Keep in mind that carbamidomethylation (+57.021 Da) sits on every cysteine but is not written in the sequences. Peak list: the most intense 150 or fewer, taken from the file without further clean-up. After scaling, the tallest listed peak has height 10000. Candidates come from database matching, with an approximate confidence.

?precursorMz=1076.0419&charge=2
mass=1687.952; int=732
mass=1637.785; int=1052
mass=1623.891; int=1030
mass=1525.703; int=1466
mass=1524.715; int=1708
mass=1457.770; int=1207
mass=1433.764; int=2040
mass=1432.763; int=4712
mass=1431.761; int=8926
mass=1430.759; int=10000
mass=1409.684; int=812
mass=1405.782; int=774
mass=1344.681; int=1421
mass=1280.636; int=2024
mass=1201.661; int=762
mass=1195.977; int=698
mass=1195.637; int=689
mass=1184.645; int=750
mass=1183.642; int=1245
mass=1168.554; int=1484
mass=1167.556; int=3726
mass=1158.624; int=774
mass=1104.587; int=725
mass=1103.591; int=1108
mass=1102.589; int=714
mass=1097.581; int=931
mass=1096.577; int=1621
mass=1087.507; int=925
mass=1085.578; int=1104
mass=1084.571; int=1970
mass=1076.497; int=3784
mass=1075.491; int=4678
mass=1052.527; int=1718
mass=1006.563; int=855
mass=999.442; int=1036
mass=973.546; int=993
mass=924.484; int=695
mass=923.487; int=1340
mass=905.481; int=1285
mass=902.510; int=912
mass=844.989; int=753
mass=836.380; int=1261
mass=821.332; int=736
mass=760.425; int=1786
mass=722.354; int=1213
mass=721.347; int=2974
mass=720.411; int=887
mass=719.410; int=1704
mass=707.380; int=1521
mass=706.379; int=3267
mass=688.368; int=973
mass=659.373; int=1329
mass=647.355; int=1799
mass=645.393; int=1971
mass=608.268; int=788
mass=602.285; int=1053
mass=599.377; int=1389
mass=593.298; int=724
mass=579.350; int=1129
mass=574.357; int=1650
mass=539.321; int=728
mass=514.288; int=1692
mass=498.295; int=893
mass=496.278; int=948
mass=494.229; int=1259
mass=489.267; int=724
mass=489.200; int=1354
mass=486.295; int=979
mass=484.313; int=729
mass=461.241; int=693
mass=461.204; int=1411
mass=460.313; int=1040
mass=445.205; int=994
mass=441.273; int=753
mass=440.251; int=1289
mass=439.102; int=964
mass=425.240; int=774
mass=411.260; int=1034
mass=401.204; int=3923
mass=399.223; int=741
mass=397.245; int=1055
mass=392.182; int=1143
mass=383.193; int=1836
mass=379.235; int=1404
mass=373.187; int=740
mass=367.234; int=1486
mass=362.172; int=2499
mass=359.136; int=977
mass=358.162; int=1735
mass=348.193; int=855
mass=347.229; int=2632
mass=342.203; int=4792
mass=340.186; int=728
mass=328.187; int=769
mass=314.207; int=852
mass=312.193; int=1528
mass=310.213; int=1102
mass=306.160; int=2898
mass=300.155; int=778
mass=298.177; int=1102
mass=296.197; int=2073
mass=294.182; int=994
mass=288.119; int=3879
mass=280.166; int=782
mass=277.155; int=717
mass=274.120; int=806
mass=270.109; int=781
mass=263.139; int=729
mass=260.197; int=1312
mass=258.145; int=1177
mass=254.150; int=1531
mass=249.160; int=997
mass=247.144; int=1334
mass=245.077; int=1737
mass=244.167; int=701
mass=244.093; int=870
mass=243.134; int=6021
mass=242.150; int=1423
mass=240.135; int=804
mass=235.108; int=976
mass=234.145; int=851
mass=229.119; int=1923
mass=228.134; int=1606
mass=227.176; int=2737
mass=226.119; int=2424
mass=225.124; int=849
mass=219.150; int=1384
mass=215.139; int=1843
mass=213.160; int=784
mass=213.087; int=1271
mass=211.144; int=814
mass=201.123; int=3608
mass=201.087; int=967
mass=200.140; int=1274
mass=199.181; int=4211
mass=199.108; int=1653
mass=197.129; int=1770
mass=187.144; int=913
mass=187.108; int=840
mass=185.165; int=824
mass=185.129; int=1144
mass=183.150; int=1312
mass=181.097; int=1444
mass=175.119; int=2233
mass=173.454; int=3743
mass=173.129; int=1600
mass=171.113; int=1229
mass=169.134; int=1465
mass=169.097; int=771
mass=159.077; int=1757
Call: ILSAEIDEIDEYDANLSLK
Match probability: 99%
Mods: none
Calculated monoisotopic mass: 2150.0631 Da
Matched intensity: 22%
Protein match: Type III pantothenate kinase (coaX, Q8RFE4)
Organism: Fusobacterium nucleatum
Measured neutral mass: 2150.069 Da
Order taken from the database: A4-E5, L18-K19
Matched peaks: 260.197 (y2), 347.229 (y3), 460.313 (y4), 574.357 (y5), 645.393 (y6), 760.425 (y7), 923.487 (y8), 1052.527 (y9), 1167.556 (y10), 1280.636 (y11), 1409.684 (y12), 1524.715 (y13), 1637.785 (y14), 227.176 (b2), 314.207 (b3), 514.288 (b5), 905.481 (y8-H2O), 296.197 (b3-H2O), 367.234 (b4-H2O), 496.278 (b5-H2O), 199.181 (a2), 486.295 (a5), 270.109 (int. SAE-H2O), 288.119 (int. SAE), 358.162 (int. EID), 401.204 (int. LSAE), 924.484 (y8 M+1), 1168.554 (y10 M+1)

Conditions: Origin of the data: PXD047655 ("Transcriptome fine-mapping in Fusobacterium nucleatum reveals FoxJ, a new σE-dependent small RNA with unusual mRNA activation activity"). Organism: Fusobacterium nucleatum subsp. nucleatum ATCC 23726. The digest was prepared with trypsin. Tandem mass spectra were obtained on Orbitrap Fusion by means of HCD fragmentation.